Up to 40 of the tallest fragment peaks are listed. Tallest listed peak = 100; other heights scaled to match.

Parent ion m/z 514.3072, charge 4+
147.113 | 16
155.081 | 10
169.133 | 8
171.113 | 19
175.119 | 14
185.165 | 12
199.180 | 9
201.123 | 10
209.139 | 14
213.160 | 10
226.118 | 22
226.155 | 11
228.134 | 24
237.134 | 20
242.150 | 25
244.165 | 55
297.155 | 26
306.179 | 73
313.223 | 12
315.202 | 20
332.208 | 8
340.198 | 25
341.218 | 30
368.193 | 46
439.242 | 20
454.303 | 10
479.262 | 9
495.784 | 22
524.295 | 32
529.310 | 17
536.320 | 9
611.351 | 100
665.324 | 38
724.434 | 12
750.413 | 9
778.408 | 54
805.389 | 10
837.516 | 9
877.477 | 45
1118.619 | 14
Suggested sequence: HVLEADLVIGAVLIPGAAAPK (prob. 99%)
Chemical formula: C95H160N24O26
Calculated monoisotopic mass: 2053.1936 Da
Explained intensity: 86%
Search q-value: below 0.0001
Taxon: Aliivibrio salmonicida
Stretches of unproven order: H1-V2, L3-E4, A5-D6, P15-A18
Fragment ions: y7 (611.35); y7²⁺ (306.18); y2 (244.17); b7 (778.41); int PGAAA (368.19); b8 (877.48); b6 (665.32); b10²⁺ (524.30); int VIGA (341.22); int PGAA (297.16); int IGA (242.15); int GAV (228.13); int PGA (226.12); b9²⁺ (495.78); b8²⁺ (439.24); b2 (237.13); y3 (315.20); int IG (171.11); y1 (147.11); b11 (1118.62); a2 (209.14); int VL-CO (185.17); y8 (724.43); y2-H2O (226.16); int PG (155.08); int VL (213.16); y9 (837.52); a7 (750.41); b4 (479.26); b3-H2O (332.21)

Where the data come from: Biological source: Aliivibrio salmonicida LFI1238. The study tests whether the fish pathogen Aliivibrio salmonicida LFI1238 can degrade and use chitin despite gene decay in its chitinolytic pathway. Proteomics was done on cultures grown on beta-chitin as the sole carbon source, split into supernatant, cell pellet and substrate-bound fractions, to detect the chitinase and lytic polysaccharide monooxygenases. Sample details: strain: LFI1238; medium: minimal medium with 1% beta-chitin as sole carbon source; time: mid-exponential phase. Proteolysis was carried out with trypsin. Fragmentation: HCD; instrument: Q Exactive.